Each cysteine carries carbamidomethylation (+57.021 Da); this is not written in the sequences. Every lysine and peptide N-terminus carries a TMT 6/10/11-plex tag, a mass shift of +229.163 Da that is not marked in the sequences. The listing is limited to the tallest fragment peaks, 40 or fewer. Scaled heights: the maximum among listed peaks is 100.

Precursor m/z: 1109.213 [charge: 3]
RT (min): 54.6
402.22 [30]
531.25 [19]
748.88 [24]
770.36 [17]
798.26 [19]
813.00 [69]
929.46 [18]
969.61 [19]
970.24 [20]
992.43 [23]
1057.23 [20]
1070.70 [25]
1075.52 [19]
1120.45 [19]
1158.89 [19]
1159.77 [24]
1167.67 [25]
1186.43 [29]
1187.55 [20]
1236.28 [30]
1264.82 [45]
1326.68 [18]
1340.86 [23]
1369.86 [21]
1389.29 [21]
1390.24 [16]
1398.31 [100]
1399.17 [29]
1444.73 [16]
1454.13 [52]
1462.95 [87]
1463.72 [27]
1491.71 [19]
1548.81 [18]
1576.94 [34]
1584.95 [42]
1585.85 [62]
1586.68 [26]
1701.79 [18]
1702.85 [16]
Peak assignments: y9 929.46 | y12 1186.43 | y15(2+) 748.88 | y17(2+) 813.00 | y20(2+) 970.24 | y22(2+) 1075.52 | y24(2+) 1167.67 | y25(2+) 1236.28 | y26(2+) 1264.82 | y28(2+) 1369.86 | y29(2+) 1398.31 | y30(2+) 1462.95 | b2 402.22 | b3 531.25 | b9 1120.45 | b13 1444.73 | b15 1701.79 | b20(2+) 1070.70 | b26(2+) 1340.86 | b29(2+) 1491.71 | y29-H2O(2+) 1389.29 | a6 770.36 | b6 or y8-H2O 798.26 | b8 or b19(2+) 992.43 | y12 isotope 1187.55 | b15 isotope 1702.85
Call: GDEGPIGHQGPIGQEGAPGRP(ox)GSP(ox)GLP(ox)GMP(ox)GR (50%); or GDEGPIGHQGPIGQEGAPGRP(ox)GSP(ox)GLPGM(ox)P(ox)GR (10%); or GDEGPIGHQGPIGQEGAPGRP(ox)GSP(ox)GLP(ox)GM(ox)PGR (5%); or another sequence or form (35%)
Same sequence; the site is what is uncertain.
Precursor neutral mass: 3324.617 Da

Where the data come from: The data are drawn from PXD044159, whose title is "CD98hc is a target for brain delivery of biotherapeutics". The sample was prepared from Homo sapiens. The peptides result from digestion with trypsin. MS2 spectra: CID, acquired on Orbitrap Fusion. MS2 resolution: low (0.5 m/z tolerance).